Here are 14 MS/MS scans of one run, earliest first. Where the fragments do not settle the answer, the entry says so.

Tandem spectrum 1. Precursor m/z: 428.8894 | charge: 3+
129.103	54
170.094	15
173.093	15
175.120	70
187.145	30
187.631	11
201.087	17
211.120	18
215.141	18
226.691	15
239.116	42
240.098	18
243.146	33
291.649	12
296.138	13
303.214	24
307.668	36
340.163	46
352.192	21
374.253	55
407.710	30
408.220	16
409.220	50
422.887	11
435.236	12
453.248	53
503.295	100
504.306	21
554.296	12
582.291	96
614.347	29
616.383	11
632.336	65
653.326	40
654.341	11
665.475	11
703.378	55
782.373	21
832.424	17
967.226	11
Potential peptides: {"QQT(-18.01)LEAEEAKR": "moderate, 70%", "QQTLE(-18.01)AEEAKR": "very weak, 15%"}
These differ only in where the modification sits.
Protein's organism: Homo sapiens
Peak assignments for the first candidate: 503.295 = y4; 582.291 = b5; 175.120 = y1; 632.336 = y5; 703.378 = y6; 374.253 = y3; 453.248 = b4; 340.163 = b3; 239.116 = b2-H2O; 653.326 = b6; 307.668 = y5-H2O(2+); 243.146 = y4-H2O(2+); 407.710 = y7-H2O(2+); 303.214 = y2; 782.373 = b7; 352.192 = y6(2+); 240.098 = b2-NH3; 832.424 = y7; 201.087 = int(EA); 173.093 = int(EA-CO); 554.296 = a5; 435.236 = b4-H2O; 187.631 = y3(2+); 422.887 = prec-H2O(3+)

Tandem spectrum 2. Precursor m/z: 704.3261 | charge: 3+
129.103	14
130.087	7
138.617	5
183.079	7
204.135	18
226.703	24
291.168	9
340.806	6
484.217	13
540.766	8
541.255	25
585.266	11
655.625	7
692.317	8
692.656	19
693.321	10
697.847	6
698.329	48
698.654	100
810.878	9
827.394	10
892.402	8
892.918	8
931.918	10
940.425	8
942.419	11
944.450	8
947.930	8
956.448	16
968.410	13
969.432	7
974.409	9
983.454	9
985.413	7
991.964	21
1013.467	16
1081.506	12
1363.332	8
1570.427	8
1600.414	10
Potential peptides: {"QAQQERDELADEIANSSGK plus a sodium ion in place of a proton (+21.982 Da), site not determined": "strong, 90%"}
Protein's organism: Homo sapiens
Peak assignments: 698.654 = prec-NH3(3+); 698.329 = prec-H2O(3+); 541.255 = b9-NH3(2+); 991.964 = y18(2+); 204.135 = y2; 956.448 = y17(2+); 1013.467 = y10; 129.103 = y1-H2O; 484.217 = b8-H2O(2+); 968.410 = b8-NH3; 1081.506 = b9-NH3; 942.419 = y9; 585.266 = b5; 827.394 = y8; 983.454 = y18-NH3(2+); 291.168 = y3; 974.409 = b18-NH3(2+); 540.766 = b9-H2O(2+); 892.402 = y16(2+); 947.930 = y17-NH3(2+); 183.079 = b2-NH3; 130.087 = y1-NH3

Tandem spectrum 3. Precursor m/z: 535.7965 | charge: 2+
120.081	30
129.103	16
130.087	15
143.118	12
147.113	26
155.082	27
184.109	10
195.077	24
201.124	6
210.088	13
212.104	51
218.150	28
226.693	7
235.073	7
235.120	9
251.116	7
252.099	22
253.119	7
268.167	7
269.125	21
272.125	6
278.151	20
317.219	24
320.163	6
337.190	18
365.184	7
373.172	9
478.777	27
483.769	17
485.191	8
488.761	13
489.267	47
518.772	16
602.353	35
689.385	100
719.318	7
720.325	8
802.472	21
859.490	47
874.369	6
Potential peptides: {"NPGISIGDVAK": "very strong, 99%"}
Matched intensity: 74%; Backbone bonds with an ion: 9 of 10; Protein's organism: Homo sapiens
Peak assignments: 689.385 = y7; 212.104 = b2; 859.490 = y9; 489.267 = y5; 602.353 = y6; 218.150 = y2; 478.777 = y10(2+); 155.082 = int(PG); 147.113 = y1; 195.077 = b2-NH3; 317.219 = y3; 252.099 = b3-NH3; 269.125 = b3; 802.472 = y8; 129.103 = y1-H2O; 130.087 = y1-NH3; 184.109 = a2; 373.172 = int(SIGD); 251.116 = b3-H2O; 268.167 = int(PGI); 365.184 = b4-NH3; 272.125 = int(GDV); 201.124 = y2-NH3

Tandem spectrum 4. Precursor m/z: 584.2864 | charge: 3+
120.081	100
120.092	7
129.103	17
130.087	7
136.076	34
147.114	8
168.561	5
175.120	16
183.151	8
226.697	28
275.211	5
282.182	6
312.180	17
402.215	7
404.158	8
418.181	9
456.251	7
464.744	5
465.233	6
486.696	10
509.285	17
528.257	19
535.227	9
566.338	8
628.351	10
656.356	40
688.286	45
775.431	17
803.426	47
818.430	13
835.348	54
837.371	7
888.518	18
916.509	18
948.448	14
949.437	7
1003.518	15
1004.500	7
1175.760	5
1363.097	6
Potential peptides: {"RPPSAFFLFC(+57.02)SEHR": "very strong, 99%"}
Matched intensity: 64%; Backbone bonds with an ion: 8 of 13; Protein's organism: Homo sapiens
Peak assignments: 120.081 = Imm-F; 835.348 = y6; 803.426 = b7; 688.286 = y5; 656.356 = b6; 528.257 = y4; 888.518 = a8; 916.509 = b8; 509.285 = b5; 775.431 = a7; 312.180 = y2; 175.120 = y1; 948.448 = y7; 418.181 = y6(2+); 402.215 = b7(2+)

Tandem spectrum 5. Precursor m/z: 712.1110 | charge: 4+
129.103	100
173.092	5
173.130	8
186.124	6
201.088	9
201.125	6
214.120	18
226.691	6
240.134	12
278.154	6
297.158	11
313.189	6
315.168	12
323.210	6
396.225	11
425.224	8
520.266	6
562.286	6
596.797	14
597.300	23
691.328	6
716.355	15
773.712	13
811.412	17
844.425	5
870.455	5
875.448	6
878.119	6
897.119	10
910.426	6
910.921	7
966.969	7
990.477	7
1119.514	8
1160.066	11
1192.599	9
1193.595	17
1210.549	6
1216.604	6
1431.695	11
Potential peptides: no confident match

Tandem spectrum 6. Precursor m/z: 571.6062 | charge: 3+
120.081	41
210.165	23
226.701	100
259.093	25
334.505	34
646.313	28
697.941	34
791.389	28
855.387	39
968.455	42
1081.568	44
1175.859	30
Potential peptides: {"MEEEILLLEDQNSK and a sodium ion in place of a proton (+21.982 Da), position not fixed by the fragments": "weak, 40%"}
Peak assignments: 1081.568 = y9; 968.455 = y8; 855.387 = y7; 791.389 = y13(2+)

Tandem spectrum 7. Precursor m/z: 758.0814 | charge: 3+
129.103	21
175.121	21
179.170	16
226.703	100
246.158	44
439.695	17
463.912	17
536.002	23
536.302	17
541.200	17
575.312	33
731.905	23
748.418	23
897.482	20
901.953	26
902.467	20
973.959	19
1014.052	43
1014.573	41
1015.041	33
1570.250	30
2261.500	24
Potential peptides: {"LLSRPQDALEGVVLSPSLEAR with a sodium ion in place of a proton (+21.982 Da); the site is not settled": "very weak, 25%", "TSRAVQEAGLGLSTGLRLAESR": "very weak, 10%"}
Different peptides fit this precursor.
Peak assignments for the first candidate: 246.158 = y2; 1014.052 = b19(2+); 1015.041 = y19-NH3(2+); 575.312 = y5; 748.418 = b14-H2O(2+); 731.905 = y14(2+); 175.121 = y1

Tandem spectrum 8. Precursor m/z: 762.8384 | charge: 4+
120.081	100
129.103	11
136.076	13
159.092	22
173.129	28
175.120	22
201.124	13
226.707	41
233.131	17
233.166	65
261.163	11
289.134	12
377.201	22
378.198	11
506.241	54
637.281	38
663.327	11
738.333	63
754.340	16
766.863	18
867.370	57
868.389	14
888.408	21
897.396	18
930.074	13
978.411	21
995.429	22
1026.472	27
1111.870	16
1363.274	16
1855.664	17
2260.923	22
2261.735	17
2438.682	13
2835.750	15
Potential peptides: {"FLSNGHVTIPGQQDKDMFQETMEAMR + a potassium ion in place of a proton (+37.956 Da) (site open)": "weak, 40%"}
Peak assignments: 120.081 = Imm-F; 233.166 = a2; 738.333 = y6; 867.370 = y7; 506.241 = y4; 637.281 = y5; 173.129 = int(LS-CO); 175.120 = y1; 995.429 = y8; 377.201 = y3; 978.411 = y8-NH3; 888.408 = b16(2+); 766.863 = b14(2+); 201.124 = int(LS); 930.074 = y24(3+); 289.134 = y2-NH3; 378.198 = b7(2+); 261.163 = b2

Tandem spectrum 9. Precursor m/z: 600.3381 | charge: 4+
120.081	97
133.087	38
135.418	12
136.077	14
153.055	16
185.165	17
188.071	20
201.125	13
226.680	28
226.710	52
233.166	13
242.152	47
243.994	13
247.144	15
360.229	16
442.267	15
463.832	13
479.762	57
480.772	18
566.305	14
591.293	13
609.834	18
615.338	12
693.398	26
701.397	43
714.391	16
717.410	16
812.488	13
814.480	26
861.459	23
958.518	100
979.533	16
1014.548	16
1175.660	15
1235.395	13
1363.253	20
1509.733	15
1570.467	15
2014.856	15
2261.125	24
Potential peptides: {"IQVTPPGFQLVFLPFAD(-18.01)DKRK": "very weak, 20%", "IQVTPPGFQLVFLPFADD(-18.01)KRK": "very weak, 20%"}
These differ only in where the modification sits.
Peak assignments for the first candidate: 958.518 = y8; 120.081 = Imm-F; 479.762 = y8(2+); 242.152 = b2; 693.398 = b7; 861.459 = y7; 609.834 = y10(2+); 360.229 = int(LVF); 714.391 = y6; 247.144 = int(VF); 442.267 = b4; 201.125 = int(VT)

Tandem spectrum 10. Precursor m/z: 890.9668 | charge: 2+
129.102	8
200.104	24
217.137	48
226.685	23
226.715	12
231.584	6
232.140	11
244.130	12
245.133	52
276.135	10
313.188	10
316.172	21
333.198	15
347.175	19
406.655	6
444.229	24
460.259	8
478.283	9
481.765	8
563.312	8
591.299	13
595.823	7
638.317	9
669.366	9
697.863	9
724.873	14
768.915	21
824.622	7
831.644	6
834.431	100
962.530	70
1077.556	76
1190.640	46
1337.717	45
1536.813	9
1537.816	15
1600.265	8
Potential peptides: {"MLAQFIDKPVC(+57.02)FVGR": "very strong, 99%"}
Matched intensity: 87%; Backbone bonds with an ion: 10 of 14; Protein's organism: Homo sapiens
Peak assignments: 834.431 = y7; 1077.556 = y9; 962.530 = y8; 245.133 = b2; 217.137 = a2; 1190.640 = y10; 1337.717 = y11; 444.229 = b4; 200.104 = int(AQ); 768.915 = y13(2+); 316.172 = b3; 347.175 = int(AQF); 1537.816 = y13 iso1; 724.873 = y12-NH3(2+); 591.299 = b5; 244.130 = int(DK); 232.140 = y2; 276.135 = int(QF); 313.188 = int(LAQ); 638.317 = y5; 478.283 = y4; 1536.813 = y13; 669.366 = y11(2+); 563.312 = b10-H2O(2+); 460.259 = int(LAQF); 481.765 = y8(2+); 595.823 = y10(2+)

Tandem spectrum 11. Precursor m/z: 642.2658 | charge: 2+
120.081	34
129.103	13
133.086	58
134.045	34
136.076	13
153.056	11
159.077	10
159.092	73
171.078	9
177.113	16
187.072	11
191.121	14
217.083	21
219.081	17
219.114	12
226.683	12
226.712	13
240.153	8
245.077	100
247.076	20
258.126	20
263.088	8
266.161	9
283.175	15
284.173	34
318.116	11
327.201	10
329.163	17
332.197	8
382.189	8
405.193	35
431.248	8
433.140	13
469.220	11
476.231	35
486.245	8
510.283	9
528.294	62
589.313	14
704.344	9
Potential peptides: {"FAWAIDMADED": "very strong, 99%"}
Matched intensity: 58%; Backbone bonds with an ion: 7 of 10; Protein's organism: Homo sapiens
Peak assignments: 245.077 = y2-H2O; 159.092 = Imm-W; 405.193 = b3; 476.231 = b4; 120.081 = Imm-F; 134.045 = y1; 247.076 = int(DM); 258.126 = int(AW); 219.081 = int(DM-CO); 329.163 = int(AWA); 191.121 = a2; 589.313 = b5; 433.140 = int(DMAD); 219.114 = b2; 318.116 = int(DMA); 187.072 = int(AD); 159.077 = int(AD-CO); 704.344 = b6; 263.088 = y2

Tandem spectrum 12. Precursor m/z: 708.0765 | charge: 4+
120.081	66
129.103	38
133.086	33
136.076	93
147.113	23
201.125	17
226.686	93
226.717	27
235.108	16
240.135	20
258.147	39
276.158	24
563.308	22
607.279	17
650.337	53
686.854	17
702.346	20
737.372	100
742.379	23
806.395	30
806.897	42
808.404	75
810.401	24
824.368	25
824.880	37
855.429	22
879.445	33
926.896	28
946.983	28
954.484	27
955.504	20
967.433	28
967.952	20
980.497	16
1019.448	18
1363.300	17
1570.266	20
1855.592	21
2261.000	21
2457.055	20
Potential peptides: {"EKLC(+57.02)YVALDFEQEMATAASSSSLEK plus a sodium ion in place of a proton (+21.982 Da), site not determined": "weak, 40%"}
Peak assignments: 737.372 = y7; 136.076 = Imm-Y; 808.404 = y8; 120.081 = Imm-F; 650.337 = y6; 258.147 = b2; 129.103 = y1-H2O; 879.445 = y9; 926.896 = y17(2+); 967.433 = b16-NH3(2+); 824.368 = b13(2+); 276.158 = y2; 147.113 = y1; 563.308 = y5; 240.135 = b2-H2O; 201.125 = int(SL); 980.497 = y10

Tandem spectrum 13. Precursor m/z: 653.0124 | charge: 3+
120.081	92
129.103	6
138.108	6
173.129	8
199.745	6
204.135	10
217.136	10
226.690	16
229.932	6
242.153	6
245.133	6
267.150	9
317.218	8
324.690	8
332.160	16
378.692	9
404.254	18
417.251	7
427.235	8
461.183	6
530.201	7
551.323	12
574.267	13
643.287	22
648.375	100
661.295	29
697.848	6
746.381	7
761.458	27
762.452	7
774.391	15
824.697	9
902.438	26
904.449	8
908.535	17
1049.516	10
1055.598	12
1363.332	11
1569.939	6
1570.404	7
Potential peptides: {"(+57.02)-KC(+57.02)DISLQFFLPFSLGK": "weak, 40%", "KC(+57.02)D(+57.02)ISLQFFLPFSLGK": "very weak, 25%", "K(+57.02)C(+57.02)DISLQFFLPFSLGK": "very weak, 5%"}
These differ only in where the modification sits.
Peak assignments for the first candidate: 648.375 = y6; 120.081 = Imm-F; 661.295 = b5; 761.458 = y7; 902.438 = b7; 643.287 = b5-H2O; 404.254 = y4; 908.535 = y8; 332.160 = int(PFS); 774.391 = b6; 574.267 = b4; 551.323 = y5; 1055.598 = y9; 204.135 = y2; 1049.516 = b8; 378.692 = b6-H2O(2+); 324.690 = y6(2+); 317.218 = y3; 461.183 = b3; 242.153 = int(LQ); 129.103 = y1-H2O

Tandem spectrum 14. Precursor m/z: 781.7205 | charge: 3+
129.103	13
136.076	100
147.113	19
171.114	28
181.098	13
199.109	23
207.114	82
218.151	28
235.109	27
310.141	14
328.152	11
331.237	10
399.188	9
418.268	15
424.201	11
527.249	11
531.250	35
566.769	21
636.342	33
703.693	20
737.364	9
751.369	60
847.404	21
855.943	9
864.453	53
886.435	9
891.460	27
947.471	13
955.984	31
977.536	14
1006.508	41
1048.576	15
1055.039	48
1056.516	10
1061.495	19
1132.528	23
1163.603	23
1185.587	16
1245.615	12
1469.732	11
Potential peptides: {"YAPTEAQLNAVDALIDSMSLAK with a sodium ion in place of a proton (+21.982 Da); the site is not settled": "strong, 90%"}
Protein's organism: Homo sapiens
Peak assignments: 136.076 = Imm-Y; 207.114 = a2; 751.369 = y7; 864.453 = y8; 1055.039 = y20(2+); 1006.508 = y19(2+); 636.342 = y6; 955.984 = y18(2+); 171.114 = int(AV); 218.151 = y2; 235.109 = b2; 891.460 = y17(2+); 199.109 = int(PT); 703.693 = y20(3+); 147.113 = y1; 1185.587 = y11; 418.268 = y4; 1048.576 = y10; 977.536 = y9; 310.141 = int(PTE-H2O); 181.098 = int(PT-H2O); 129.103 = y1-H2O; 947.471 = y18-NH3(2+); 328.152 = int(PTE); 527.249 = int(PTEAQ); 1469.732 = y14; 331.237 = y3; 399.188 = int(APTE); 855.943 = y16(2+)

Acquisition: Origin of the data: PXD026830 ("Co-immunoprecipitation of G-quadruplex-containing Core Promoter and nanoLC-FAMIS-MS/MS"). The sample derives from Homo sapiens. The study asks how G-quadruplex structures in core promoter DNA influence transcription by identifying nuclear proteins that bind a biotin-labeled G4-forming core promoter DNA. Pull-downs with HEK293T nuclear extract were done with or without the G4-stabilizing ligand TMPyP4 (20 µM). Experimental condition: strain: HEK293T; material: nuclear extract; extract: pull-down with biotinylated G4-containing core promoter DNA; treatment: vehicle (DMSO). Peptides were produced with trypsin as the protease. Acquisition details: instrument Orbitrap Exploris 480, fragmentation HCD.